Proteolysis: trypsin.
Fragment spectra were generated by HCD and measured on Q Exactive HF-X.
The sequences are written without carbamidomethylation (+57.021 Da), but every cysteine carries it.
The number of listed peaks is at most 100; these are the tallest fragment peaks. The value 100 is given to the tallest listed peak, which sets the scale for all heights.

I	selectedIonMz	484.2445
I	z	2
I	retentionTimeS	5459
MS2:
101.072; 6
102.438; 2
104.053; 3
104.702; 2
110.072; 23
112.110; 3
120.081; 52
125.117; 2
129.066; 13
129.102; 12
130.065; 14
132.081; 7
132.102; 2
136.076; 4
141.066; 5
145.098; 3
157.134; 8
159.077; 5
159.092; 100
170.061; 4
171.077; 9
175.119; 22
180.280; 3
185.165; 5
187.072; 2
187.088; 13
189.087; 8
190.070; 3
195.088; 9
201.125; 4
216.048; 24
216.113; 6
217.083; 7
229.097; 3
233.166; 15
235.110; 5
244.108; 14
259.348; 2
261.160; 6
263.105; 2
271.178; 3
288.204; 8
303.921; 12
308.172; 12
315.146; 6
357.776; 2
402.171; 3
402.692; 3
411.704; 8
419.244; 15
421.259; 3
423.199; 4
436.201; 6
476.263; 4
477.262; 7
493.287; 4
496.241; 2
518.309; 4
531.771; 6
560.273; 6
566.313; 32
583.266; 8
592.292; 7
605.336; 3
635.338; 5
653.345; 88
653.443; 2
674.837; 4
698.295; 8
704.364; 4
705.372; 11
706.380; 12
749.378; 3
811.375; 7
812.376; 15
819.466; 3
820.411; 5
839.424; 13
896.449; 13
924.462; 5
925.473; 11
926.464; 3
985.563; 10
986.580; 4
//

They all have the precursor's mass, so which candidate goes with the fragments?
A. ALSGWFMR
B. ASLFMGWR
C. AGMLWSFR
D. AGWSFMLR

AGWSFMLR (D). In terms of matched b and y ions, the counts are 2 for A, 3 for B, 4 for C and 9 for D.

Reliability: confident, 99%
Annotation: 101.072 [a2] | 104.053 [imm(M)] | 120.081 [imm(F)] | 129.066 [b2] | 159.092 [imm(W)] | 175.119 [y1] | 216.113 [int GW-CO] | 235.110 [int SF] | 244.108 [int GW] | 271.178 [y2-NH3] | 288.204 [y2] | 315.146 [b3] | 411.704 [y6-NH3++] | 419.244 [y3] | 566.313 [y4] | 635.338 [y5-H2O] | 653.345 [y5] | 839.424 [y6] | 896.449 [y7]